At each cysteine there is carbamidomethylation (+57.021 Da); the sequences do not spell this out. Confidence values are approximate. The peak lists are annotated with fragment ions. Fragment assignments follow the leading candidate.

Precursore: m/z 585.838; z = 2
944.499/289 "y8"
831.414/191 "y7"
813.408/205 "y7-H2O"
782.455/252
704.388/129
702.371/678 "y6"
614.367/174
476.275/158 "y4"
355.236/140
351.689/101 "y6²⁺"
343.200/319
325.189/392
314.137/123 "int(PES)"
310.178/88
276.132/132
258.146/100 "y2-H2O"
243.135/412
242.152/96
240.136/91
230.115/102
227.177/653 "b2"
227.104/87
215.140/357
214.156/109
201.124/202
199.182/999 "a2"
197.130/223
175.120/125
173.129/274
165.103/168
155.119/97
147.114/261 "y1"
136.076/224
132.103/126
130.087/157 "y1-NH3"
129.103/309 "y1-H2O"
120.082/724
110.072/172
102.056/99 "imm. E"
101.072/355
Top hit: LLIEPESIEK (99%)
Mods: none
Molecular formula: C53H91N11O18
Calculated monoisotopic mass: 1169.6544 Da
Share of listed intensity explained: 44%
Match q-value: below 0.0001
Precursor neutral mass: 1169.661 Da
Order not shown by the fragments: P5-E6, S7-E9

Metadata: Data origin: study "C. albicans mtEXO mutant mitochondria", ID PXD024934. Derived from Candida albicans. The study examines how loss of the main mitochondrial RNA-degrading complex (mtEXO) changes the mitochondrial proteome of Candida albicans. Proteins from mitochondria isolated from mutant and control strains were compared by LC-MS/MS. Experimental condition: material: isolated mitochondria; extract: FASP trypsin digest. The digest was prepared with trypsin. Instrument = LTQ Orbitrap Elite; fragmentation = HCD.